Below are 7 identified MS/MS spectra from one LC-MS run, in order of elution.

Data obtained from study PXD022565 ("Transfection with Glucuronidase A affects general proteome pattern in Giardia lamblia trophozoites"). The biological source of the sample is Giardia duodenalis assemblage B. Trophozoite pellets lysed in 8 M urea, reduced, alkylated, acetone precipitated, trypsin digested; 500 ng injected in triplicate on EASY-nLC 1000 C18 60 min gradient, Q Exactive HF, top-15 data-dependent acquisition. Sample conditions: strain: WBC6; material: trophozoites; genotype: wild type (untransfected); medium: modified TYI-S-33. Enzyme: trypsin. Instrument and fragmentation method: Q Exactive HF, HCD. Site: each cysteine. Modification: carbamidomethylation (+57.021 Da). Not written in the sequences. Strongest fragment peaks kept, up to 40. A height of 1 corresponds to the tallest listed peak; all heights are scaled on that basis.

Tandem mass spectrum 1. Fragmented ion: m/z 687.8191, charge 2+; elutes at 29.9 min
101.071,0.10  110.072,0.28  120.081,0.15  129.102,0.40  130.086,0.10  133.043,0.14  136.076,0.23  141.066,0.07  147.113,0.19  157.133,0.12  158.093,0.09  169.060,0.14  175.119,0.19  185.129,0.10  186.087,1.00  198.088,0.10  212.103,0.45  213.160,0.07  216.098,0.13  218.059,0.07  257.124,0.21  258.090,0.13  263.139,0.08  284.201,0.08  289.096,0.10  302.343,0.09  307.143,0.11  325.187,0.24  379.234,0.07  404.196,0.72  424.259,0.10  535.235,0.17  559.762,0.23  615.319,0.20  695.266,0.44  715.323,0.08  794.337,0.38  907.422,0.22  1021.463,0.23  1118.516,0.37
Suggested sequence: ANAPNLVCMPCK [99%]
Modifications: only the fixed ones
Chemical formula: C56H95N17O17S3
Error: -1.3 ppm
Measured neutral mass: 1373.624 Da
Peak labels:
b2 186.087
y3 404.196
internal PN 212.103
y5 695.266
y1-H2O 129.102
y6 794.337
y9 1118.516
internal PNL 325.187
y8 1021.463
y9++ 559.762
y7 907.422
b3 257.124
y1 147.113
y4 535.235
b2-NH3 169.060
C(cam) immonium 133.043
internal PC 258.090
y2 307.143
y1-NH3 130.086
a2 158.093
internal PNLVCM 715.323
internal LV 213.160

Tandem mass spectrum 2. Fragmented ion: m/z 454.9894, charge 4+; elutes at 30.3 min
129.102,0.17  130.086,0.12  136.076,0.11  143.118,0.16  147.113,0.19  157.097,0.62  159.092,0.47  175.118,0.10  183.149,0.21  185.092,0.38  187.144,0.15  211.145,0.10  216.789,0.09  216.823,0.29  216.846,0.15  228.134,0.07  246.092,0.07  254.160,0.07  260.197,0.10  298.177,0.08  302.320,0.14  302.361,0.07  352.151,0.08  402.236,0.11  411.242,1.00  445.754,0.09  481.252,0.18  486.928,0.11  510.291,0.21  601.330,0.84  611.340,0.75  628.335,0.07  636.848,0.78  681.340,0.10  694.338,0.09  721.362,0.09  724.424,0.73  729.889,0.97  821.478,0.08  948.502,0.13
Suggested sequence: MGGIWAPRPTNGPHGLR [90%]
Modifications: none
Chemical formula: C80H125N27O20S
Error: -1.6 ppm
Measured neutral mass: 1815.928 Da
Peak labels:
y13++ 729.889
y11++ 601.330
y12++ 636.848
W immonium 159.092
y9 948.502
y13+++ 486.928
y1 175.118
internal GGI 228.134
b3 246.092
y12-NH3++ 628.335

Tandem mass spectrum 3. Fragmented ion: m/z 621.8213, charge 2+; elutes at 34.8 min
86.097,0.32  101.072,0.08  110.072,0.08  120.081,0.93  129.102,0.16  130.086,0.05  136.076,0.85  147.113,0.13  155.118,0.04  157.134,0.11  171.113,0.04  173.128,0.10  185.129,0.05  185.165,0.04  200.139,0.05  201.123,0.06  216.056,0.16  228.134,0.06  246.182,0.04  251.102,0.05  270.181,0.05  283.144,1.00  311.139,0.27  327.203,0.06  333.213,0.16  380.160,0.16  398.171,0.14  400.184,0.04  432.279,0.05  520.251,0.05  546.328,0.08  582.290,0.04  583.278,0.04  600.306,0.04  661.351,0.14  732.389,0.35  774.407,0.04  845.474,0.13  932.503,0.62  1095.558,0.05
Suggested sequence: FYSLADNVSVK [99%]
Modifications: none
Chemical formula: C57H87N13O18
Error: -0.9 ppm
Measured neutral mass: 1241.628 Da
Peak labels:
a2 283.144
F immonium 120.081
Y immonium 136.076
y9 932.503
y7 732.389
L/I immonium 86.097
b2 311.139
y1-H2O 129.102
y3 333.213
b3-H2O 380.160
y6 661.351
b3 398.171
y8 845.474
y1 147.113
internal LA-CO 157.134
internal SL-CO 173.128
y5 546.328
internal SL 201.123
internal YS 251.102
y4 432.279
internal LA 185.129
y1-NH3 130.086
y10 1095.558
internal ADNV 400.184
b5 582.290
y2 246.182

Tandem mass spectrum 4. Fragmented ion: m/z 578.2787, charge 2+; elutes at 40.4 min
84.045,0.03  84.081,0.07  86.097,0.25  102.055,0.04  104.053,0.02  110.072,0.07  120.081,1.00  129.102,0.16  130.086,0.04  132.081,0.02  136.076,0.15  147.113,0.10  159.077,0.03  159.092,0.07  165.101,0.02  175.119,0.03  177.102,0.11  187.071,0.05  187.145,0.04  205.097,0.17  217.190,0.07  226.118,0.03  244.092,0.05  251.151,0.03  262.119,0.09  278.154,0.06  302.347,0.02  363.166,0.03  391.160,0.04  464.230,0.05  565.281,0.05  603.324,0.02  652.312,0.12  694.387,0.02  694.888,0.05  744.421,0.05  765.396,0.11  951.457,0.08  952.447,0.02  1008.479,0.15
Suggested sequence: FGGELSTWMK [99%]
Modifications: none
Chemical formula: C53H78N12O15S
Error: -0.2 ppm
Measured neutral mass: 1154.543 Da
Peak labels:
F immonium 120.081
L/I immonium 86.097
b2 205.097
y1-H2O 129.102
y9 1008.479
y5 652.312
y6 765.396
a2 177.102
y1 147.113
b3 262.119
y8 951.457
K-NH3 immonium 84.081
W immonium 159.092
y2 278.154
internal GE 187.071
internal GGE 244.092
y4 565.281
y3 464.230
b4 391.160
y1-NH3 130.086
E immonium 102.055
a4 363.166
internal GE-CO 159.077
E-H2O immonium 84.045
M immonium 104.053

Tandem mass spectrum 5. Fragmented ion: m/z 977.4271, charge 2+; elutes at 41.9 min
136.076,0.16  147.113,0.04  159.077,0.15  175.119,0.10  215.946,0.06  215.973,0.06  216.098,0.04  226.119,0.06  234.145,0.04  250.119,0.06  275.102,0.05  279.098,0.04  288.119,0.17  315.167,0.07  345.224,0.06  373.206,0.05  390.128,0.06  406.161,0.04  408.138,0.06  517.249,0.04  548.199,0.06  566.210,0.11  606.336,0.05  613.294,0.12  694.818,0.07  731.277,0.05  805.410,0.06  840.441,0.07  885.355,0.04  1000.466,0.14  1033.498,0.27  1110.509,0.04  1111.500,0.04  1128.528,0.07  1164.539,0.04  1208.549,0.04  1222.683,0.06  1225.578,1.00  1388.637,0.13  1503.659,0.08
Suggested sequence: SAEYDYPQCSFNFAVR [99%]
Modifications: only the fixed ones
Chemical formula: C87H120N22O28S
Error: +1.7 ppm
Measured neutral mass: 1952.840 Da
Peak labels:
y10 1225.578
b3 288.119
Y immonium 136.076
b2 159.077
y8 1000.466
y11 1388.637
y10++ 613.294
b5 566.210
y1 175.119
y12 1503.659
y7 840.441
y9 1128.528
y11++ 694.818
b5-H2O 548.199
internal EYD-H2O 390.128
internal PQ 226.119
y3 345.224
internal EYD 408.138
y5 606.336
y9-NH3 1111.500
y10-NH3 1208.549
y9-H2O 1110.509
internal YD 279.098

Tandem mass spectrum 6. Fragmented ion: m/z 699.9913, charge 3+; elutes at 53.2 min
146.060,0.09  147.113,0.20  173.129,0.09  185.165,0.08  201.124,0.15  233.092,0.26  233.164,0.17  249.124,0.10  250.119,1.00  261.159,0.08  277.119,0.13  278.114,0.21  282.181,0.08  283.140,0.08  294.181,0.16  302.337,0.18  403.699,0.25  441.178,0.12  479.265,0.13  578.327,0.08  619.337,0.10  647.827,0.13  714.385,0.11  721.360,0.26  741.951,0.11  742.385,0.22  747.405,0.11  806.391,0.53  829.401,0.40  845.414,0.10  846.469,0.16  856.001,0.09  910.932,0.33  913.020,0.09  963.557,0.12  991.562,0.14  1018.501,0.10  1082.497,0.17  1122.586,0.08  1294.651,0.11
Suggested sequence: NYYSEFGDMGKDIVNAFK [99%]
Modifications: none
Chemical formula: C95H136N22O30S
Error: +0.3 ppm
Measured neutral mass: 2096.952 Da
Peak labels:
a2 250.119
y15++ 829.401
y16++ 910.932
y13++ 721.360
b2 278.114
y1 147.113
y2 294.181
y9 991.562
y12++ 647.827
y4 479.265
internal EF 277.119
b3 441.178
y12 1294.651
internal EF-CO 249.124
y10 1122.586
y5 578.327

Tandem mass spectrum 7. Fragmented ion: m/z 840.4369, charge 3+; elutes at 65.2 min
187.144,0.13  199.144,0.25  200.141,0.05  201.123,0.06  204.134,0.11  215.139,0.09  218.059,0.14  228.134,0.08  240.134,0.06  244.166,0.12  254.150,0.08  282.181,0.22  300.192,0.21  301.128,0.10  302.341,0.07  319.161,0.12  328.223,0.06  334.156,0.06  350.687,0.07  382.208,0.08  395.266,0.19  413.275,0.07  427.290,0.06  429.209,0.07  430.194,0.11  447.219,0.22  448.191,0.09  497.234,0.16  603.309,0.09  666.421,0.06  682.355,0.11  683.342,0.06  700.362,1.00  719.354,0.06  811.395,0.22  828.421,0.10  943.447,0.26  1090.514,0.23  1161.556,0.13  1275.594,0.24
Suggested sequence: VVTILSAFWNINAFDQPGVQDGK [99%]
Modifications: none
Chemical formula: C116H175N29O34
Error: +1.3 ppm
Measured neutral mass: 2518.289 Da
Peak labels:
y7 700.362
y9 943.447
b2 199.144
y12 1275.594
y10 1090.514
y8-NH3 811.395
b3-H2O 282.181
y4 447.219
b3 300.192
b4-H2O 395.266
internal PGVQD 497.234
internal TI-CO 187.144
y11 1161.556
y3 319.161
y7-H2O 682.355
y2 204.134
y4-NH3 430.194
y8 828.421
internal WN 301.128
internal TI 215.139
y6 603.309
internal PGV 254.150
internal NI 228.134
internal QPGV 382.208
b4 413.275
y4-H2O 429.209
y7++ 350.687
b7-H2O 666.421
internal VTIL 427.290
y7-NH3 683.342
internal FW 334.156
internal TIL 328.223
internal VT 201.123
internal NI-CO 200.141